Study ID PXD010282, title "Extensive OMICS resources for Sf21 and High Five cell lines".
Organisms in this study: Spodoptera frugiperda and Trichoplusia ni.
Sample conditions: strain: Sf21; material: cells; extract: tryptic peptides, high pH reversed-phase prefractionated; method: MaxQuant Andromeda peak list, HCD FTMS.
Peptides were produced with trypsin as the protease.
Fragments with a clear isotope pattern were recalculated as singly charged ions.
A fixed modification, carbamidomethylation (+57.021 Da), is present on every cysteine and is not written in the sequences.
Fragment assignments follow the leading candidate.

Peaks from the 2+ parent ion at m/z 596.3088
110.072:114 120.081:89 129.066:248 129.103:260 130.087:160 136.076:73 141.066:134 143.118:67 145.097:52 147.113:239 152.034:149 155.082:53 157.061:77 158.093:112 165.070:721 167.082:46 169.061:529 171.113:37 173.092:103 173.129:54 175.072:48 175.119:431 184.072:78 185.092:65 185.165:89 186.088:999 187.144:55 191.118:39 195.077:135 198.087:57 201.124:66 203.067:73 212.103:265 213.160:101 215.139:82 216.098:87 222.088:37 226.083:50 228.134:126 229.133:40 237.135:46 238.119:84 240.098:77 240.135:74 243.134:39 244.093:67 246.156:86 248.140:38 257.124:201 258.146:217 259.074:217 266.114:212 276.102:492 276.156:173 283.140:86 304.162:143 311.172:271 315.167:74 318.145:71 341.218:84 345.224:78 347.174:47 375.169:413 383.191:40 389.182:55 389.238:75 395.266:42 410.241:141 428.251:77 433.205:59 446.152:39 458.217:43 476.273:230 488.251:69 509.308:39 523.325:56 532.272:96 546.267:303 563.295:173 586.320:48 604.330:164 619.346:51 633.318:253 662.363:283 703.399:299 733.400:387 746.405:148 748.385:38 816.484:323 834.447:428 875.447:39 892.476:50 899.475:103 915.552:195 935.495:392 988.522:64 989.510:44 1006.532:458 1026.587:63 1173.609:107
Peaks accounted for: 175.119 = y1+; 246.156 = y2+; 345.224 = y3+; 563.295 = y4+; 662.363 = y5+; 733.400 = y6+; 834.447 = y7+; 935.495 = y8+; 1006.532 = y9+; 186.088 = b2+; 257.124 = b3+; 546.267 = y4-NH3+; 988.522 = y9-H2O+; 989.510 = y9-NH3+; 169.061 = b2-NH3+; 240.098 = b3-NH3+; 158.093 = a2+; 229.133 = a3+; 389.182 = internal-AVW(diox); 488.251 = internal-AVW(diox)V
Interpretation: GQATTAVW(diox)VAR (very likely, 90%)
Molecular formula: C51H82N16O17
Precursor mass error: -1.1 ppm
Backbone bonds with an ion: 9 of 10
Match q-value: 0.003
Order taken from the database: G1-Q2